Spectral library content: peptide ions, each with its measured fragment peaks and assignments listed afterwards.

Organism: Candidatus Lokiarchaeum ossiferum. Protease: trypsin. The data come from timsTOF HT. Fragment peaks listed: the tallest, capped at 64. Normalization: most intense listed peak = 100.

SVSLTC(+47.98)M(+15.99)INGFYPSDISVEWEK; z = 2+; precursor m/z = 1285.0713
276.16	11	y2
360.18	11	?
387.22	15	b4
452.26	13	?
462.24	28	y3
488.26	29	b5
494.82	13	?
591.28	77	y4
592.28	12	?
618.33	9	?
630.32	14	?
631.26	11	?
690.17	12	?
704.34	11	?
722.30	11	b7-CH4SO
777.37	100	y6
786.31	10	b7
797.32	11	?
818.34	11	?
881.38	9	b8-H2O
894.44	9	?
899.39	38	b8
900.36	14	?
900.38	9	?
957.41	16	?
994.38	9	?
994.92	12	?
1004.44	9	?
1005.49	11	y8
1013.43	38	b9
1055.47	11	?
1072.49	11	?
1081.56	11	?
1092.46	10	?
1154.52	10	?
1179.07	14	?
1189.55	14	?
1189.56	18	?
1189.58	50	y10
1192.57	9	?
1199.51	9	b11-H2O
1201.45	11	?
1201.47	9	?
1214.57	9	?
1217.52	48	b11
1219.53	12	?
1221.02	9	?
1221.12	11	?
1268.03	17	?
1268.56	12	?
1276.07	11	p-H2O^2
1277.57	12	?
1277.62	10	?
1311.29	12	?
1318.38	13	?
1352.61	21	?
1352.63	14	y11
1353.60	10	?
1354.64	12	?
1362.57	10	b12-H2O
1373.80	17	?
1380.57	20	b12
1381.60	11	?
1422.85	21	?
Probability correct: 90%

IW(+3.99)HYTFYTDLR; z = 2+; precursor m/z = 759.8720
288.20	24	y2
343.20	14	?
365.22	17	?
365.23	10	?
389.21	11	?
414.27	15	?
419.70	11	?
441.23	20	b3
442.22	19	?
454.23	11	?
463.72	10	?
467.26	11	?
479.20	17	?
491.21	11	internal W(+3.99)HY
517.20	10	?
531.77	27	?
559.28	12	?
570.27	11	?
571.33	9	?
576.30	10	a4
577.25	10	?
580.31	10	?
596.99	10	?
604.28	45	b4
604.29	17	?
608.29	79	y9^2
608.31	10	?
622.80	10	?
653.34	11	?
667.35	17	y5
685.32	14	?
685.81	15	?
686.84	11	?
686.88	12	?
690.84	12	?
692.32	10	?
694.81	12	y10-NH3^2
703.32	24	?
703.34	13	y10^2
705.33	22	b5
713.34	12	?
733.59	13	?
742.88	10	?
750.86	14	?
750.87	41	p-H2O^2
751.39	12	?
761.86	11	?
814.41	24	y6
814.42	11	?
814.42	12	?
816.39	10	?
838.39	19	?
880.92	12	?
915.46	60	y7
916.46	68	y7 isotope
1078.49	12	?
1078.53	100	y8
1106.52	11	?
1119.54	11	?
1143.57	10	?
1215.56	21	?
1215.59	21	y9
1231.54	10	b9
1295.68	10	?
Probability correct: 90%

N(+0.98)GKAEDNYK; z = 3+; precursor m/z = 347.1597
250.12	5	?
257.16	6	?
283.14	8	b3-H2O
301.15	5	b3
310.17	24	y2
320.16	3	?
336.17	4	?
341.11	6	?
354.17	13	b4-H2O
358.21	10	?
362.17	3	?
372.19	15	b4
373.18	3	?
385.13	4	?
386.20	10	internal GKAE
389.18	3	?
390.16	3	?
407.19	14	y3-NH3
424.22	22	y3
425.21	12	y7-H2O^2
425.70	7	y7-NH3^2
430.16	7	internal AEDN
434.21	8	y7^2
441.14	4	?
445.21	6	?
454.21	3	y8-NH3^2
455.22	5	?
462.72	18	y8^2
483.22	10	b5-H2O
501.23	21	b5
504.21	5	?
505.20	3	?
521.23	4	y4-H2O
522.22	15	y4-NH3
523.22	5	?
539.25	28	y4
541.22	6	?
547.21	3	?
548.20	7	?
565.22	6	?
576.20	4	?
580.24	5	?
593.22	8	?
594.21	4	?
598.25	12	b6-H2O
615.26	10	?
616.25	15	b6
633.25	9	?
650.28	17	y5-H2O
651.27	12	y5-NH3
668.29	25	y5
686.28	6	?
694.31	3	?
703.30	7	?
704.29	11	?
713.27	3	b7-NH3
721.32	21	y6-H2O
722.30	23	y6-NH3
730.30	3	b7
731.29	5	?
739.33	100	y6
749.31	3	?
750.33	6	?
778.33	3	?
Probability correct: 99%

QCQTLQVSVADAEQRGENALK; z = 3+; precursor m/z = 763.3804
204.08	13	a2
231.06	10	?
376.21	8	?
382.12	11	?
401.20	8	?
407.22	22	?
444.15	10	b4-NH3
457.26	10	?
470.26	9	?
485.25	9	internal AEQR
504.30	8	?
511.22	12	?
520.76	14	?
542.78	12	?
557.24	13	b5-NH3
558.30	10	y10^2
558.79	9	?
581.31	10	?
585.31	9	?
648.83	13	?
650.37	14	?
651.32	9	y12^2
668.27	8	?
681.01	14	?
689.30	9	?
723.89	13	?
744.38	83	y14^2
744.87	19	?
746.71	12	?
751.70	22	?
751.71	11	?
754.92	22	?
755.90	13	?
757.36	11	?
757.38	100	p-H2O^3
757.70	22	p-NH3^3
757.74	9	?
758.06	12	?
760.47	9	?
768.33	13	?
793.91	9	y15^2
793.92	17	?
849.44	9	y16-NH3^2
850.44	12	?
857.92	8	b16^2
857.94	75	y16^2
858.46	21	?
873.46	18	?
905.96	8	y17-NH3^2
914.48	25	y17^2
915.00	11	?
915.48	27	?
956.46	11	?
956.48	8	y18-NH3^2
957.52	9	?
965.01	9	y18^2
965.49	12	?
1029.53	15	?
1029.55	18	?
1071.52	9	b20^2
1073.02	10	?
1080.52	17	?
1080.54	9	y20^2
1155.56	9	b11-H2O
Probability correct: 99%